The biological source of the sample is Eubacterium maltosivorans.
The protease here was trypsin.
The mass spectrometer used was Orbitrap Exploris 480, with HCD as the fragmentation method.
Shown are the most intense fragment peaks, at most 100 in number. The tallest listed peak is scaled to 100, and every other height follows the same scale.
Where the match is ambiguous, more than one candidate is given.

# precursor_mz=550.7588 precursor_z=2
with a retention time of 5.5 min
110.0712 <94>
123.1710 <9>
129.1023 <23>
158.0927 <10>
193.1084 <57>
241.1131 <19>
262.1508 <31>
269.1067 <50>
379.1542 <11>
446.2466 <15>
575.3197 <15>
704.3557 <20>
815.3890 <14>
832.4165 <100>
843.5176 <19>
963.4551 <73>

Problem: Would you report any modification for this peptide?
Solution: Negative.

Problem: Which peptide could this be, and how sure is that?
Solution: HMQEAIESR
Chance of being right: 99%

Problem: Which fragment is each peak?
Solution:
* 262.1508 = y2
* 575.3197 = y5
* 704.3557 = y6
* 832.4165 = y7
* 963.4551 = y8
* 269.1067 = b2
* 158.0927 = y1-NH3
* 815.3890 = y7-NH3
* 379.1542 = b3-H2O
* 241.1131 = a2
* 110.0712 = imm H